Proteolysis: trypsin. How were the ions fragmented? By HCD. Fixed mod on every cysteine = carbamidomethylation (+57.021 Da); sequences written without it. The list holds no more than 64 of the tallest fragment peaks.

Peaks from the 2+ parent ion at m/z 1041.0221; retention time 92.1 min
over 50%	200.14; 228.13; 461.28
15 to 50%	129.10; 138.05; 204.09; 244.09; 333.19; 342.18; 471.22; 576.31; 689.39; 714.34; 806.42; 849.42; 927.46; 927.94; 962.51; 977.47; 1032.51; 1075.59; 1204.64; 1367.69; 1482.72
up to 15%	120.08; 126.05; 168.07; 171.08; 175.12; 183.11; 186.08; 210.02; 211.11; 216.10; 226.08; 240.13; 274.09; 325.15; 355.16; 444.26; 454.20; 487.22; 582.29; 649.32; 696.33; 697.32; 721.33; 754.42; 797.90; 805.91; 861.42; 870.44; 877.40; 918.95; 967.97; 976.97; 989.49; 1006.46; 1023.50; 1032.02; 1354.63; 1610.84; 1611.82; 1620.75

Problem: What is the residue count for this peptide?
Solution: Peptide length = 17 residues.

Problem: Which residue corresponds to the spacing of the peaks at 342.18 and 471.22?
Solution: They sit 129.04 apart, and that matches glutamate (E) (residue mass 129.04).

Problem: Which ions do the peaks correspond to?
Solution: 129.10 (y1-H2O), 200.14 (a2), 211.11 (b2-NH3), 216.10 (int(NE-CO)), 226.08 (int(NE-H2O)), 228.13 (b2), 244.09 (int(NE)), 325.15 (b3-NH3), 342.18 (b3), 444.26 (y4-NH3), 454.20 (b4-NH3), 461.28 (y4), 471.22 (b4), 487.22 (int(NEKD)), 576.31 (y5), 582.29 (b5-NH3), 689.39 (y6), 696.33 (b6-H2O), 697.32 (b6-NH3), 714.34 (b6), 805.91 (y13^2), 806.42 (y13^2 13C), 849.42 (y7), 861.42 (y14-H2O^2), 870.44 (y14^2), 877.40 (b7), 918.95 (y15-NH3^2), 927.46 (y15^2), 962.51 (y8), 967.97 (b16^2), 1006.46 (b8), 1032.02 (precursor-H2O^2), 1032.51 (precursor-NH3^2), 1075.59 (y9), 1204.64 (y10), 1367.69 (y11), 1482.72 (y12), 1610.84 (y13), 1620.75 (b13)

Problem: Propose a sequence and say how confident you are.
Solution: NLNEKDYELLCLDGTRK (confidence 99%)

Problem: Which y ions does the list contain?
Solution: y4, y5, y6, y7, y8, y9, y10, y11, y12, y13, y14 and y15.

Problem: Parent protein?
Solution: Serotransferrin (TF, P02787), residues 572 to 588.

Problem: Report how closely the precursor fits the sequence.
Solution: m/z calculated: 1041.0202. Resulting error: +1.8 ppm.

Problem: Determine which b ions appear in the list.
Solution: b2, b3, b4, b6, b7, b8, b13 and b16.